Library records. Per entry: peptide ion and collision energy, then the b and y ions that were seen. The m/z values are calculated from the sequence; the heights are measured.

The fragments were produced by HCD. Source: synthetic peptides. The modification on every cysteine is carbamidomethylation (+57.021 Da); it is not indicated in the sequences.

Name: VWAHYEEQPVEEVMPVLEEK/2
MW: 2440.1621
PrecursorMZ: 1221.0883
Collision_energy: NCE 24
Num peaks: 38
147.11 3 y_1
276.16 14 y_2
357.19 2 b_3
405.20 14 y_3
494.25 32 b_4
518.28 27 y_4
617.35 3 y_5
657.31 31 b_5
714.40 100 y_6
749.34 8 b_12++
786.36 24 b_6
798.87 7 b_13++
845.44 35 y_7
864.39 5 b_14++
915.40 34 b_7
944.51 12 y_8
974.47 2 y_16++
1043.00 59 y_17++
1043.46 94 b_8
1073.55 17 y_9
1078.51 45 y_18++
1083.51 3 b_18++
1140.51 3 b_9
1148.04 4 b_19++
1171.55 7 y_19++
1202.60 10 y_10
1239.58 9 b_10
1301.67 4 y_11
1368.62 11 b_11
1398.72 81 y_12
1497.66 8 b_12
1526.78 18 y_13
1596.73 23 b_13
1655.82 13 y_14
1727.77 57 b_14
1784.86 20 y_15
1923.89 8 b_16
1947.93 17 y_16

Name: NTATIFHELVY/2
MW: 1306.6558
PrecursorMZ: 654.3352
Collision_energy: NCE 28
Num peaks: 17
182.08 92 y_1
216.10 81 b_2
281.15 37 y_2
287.14 16 b_3
388.18 9 b_4
457.72 17 b_8++
501.27 2 b_5
514.26 13 b_9++
648.34 2 b_6
660.34 11 y_5
785.39 6 b_7
807.40 14 y_6
914.44 40 b_8
1021.54 27 y_8
1027.52 100 b_9
1092.57 40 y_9
1126.59 50 b_10

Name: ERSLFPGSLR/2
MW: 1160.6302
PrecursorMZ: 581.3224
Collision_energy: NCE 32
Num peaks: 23
175.12 37 y_1
265.16 2 y_5++
286.15 14 b_2
288.20 3 y_2
338.69 2 y_6++
365.70 1 b_6++
373.18 4 b_3
375.24 1 y_3
394.21 1 b_7++
432.26 4 y_4
437.72 3 b_8++
486.27 5 b_4
494.27 2 b_9++
516.80 100 y_9++
529.31 51 y_5
633.34 26 b_5
676.38 17 y_6
730.39 1 b_6
787.41 5 b_7
789.46 9 y_7
874.44 10 b_8
876.49 28 y_8
987.53 9 b_9